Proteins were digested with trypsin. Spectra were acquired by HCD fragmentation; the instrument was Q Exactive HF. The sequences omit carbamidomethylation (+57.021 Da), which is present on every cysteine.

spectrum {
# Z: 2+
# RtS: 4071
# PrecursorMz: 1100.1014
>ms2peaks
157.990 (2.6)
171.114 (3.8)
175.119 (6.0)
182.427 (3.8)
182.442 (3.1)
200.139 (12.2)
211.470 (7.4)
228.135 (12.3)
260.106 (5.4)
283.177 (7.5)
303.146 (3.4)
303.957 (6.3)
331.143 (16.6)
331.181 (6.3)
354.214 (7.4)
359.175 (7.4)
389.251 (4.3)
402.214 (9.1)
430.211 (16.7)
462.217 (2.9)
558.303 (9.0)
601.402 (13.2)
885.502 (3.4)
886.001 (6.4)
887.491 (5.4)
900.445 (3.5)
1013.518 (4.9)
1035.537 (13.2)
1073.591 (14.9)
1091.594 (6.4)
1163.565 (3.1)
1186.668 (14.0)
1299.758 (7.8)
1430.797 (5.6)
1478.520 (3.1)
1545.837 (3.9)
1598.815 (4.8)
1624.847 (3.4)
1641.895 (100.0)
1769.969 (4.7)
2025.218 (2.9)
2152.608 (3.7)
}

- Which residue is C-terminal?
  Residue: arginine (R).

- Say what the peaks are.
    175.119 y1 +R
  389.251 y3 +TI
  601.402 y5 +LV
  887.491 y8 +NGD
  1073.591 y10 +SV
  1186.668 y11 +I
  1299.758 y12 +I
  1430.797 y13 +M
  1641.895 y15 +PN
  1769.969 y16 +K
  885.502 y16²⁺
  171.114 b2 +VA
  228.135 b3 +G
  359.175 b4 +M
  430.211 b5 +A
  558.303 b6 +K
  900.445 b9 +PNM
  1013.518 b10 +I
  1598.815 b16
  1624.847 y15-NH3
  200.139 a3
  331.181 a4
  402.214 a5
  1091.594 prec-NH3²⁺
  260.106 int. AGM
  331.143 int. AGMA
  886.001 y16²⁺+i

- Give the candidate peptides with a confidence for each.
  VAGMAKPNMIISVNGDLVTIR
Assignment confidence: 99%

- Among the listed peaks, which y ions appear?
  y1, y3, y5, y8, y10, y11, y12, y13, y15 and y16.